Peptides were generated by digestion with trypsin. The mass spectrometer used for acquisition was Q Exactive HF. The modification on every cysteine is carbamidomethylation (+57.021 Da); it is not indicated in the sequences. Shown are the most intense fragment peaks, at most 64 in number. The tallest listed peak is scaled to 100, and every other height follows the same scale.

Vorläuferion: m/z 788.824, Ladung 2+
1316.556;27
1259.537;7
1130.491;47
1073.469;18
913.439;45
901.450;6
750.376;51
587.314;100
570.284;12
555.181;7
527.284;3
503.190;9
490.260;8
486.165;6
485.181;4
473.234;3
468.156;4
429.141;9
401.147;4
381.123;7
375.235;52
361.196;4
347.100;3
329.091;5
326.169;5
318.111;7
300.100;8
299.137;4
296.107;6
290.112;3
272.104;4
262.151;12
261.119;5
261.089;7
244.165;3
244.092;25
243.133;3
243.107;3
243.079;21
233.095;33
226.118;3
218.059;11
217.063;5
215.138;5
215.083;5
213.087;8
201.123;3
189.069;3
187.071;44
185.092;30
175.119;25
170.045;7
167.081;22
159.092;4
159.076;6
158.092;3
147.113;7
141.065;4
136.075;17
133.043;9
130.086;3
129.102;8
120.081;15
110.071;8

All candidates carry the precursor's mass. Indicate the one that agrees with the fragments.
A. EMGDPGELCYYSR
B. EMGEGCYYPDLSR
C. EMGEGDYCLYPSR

EMGEGCYYPDLSR, listed as B. b and y ions with a match: 6 for A, 13 for B and 8 for C.

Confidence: firm
Labelled peaks: 133.043 Imm-C(cam) | 136.075 Imm-Y | 158.092 y1-NH3 | 159.076 internal-GE-CO | 175.119 y1 | 185.092 internal-PD-CO | 187.071 internal-GE | 189.069 internal-MG | 201.123 internal-LS | 213.087 internal-PD | 218.059 internal-GC | 233.095 a2 | 243.079 b2-H2O | 244.092 internal-GEG | 261.089 b2 | 262.151 y2 | 300.100 b3-H2O | 318.111 b3 | 326.169 internal-PDL | 329.091 internal-EGC-H2O | 347.100 internal-EGC | 375.235 y3 | 381.123 internal-GCY | 429.141 b4-H2O | 473.234 y4-NH3 | 486.165 b5-H2O | 490.260 y4 | 570.284 y5-NH3 | 587.314 y5 | 750.376 y6 | 913.439 y7 | 1073.469 y8 | 1130.491 y9 | 1259.537 y10 | 1316.556 y11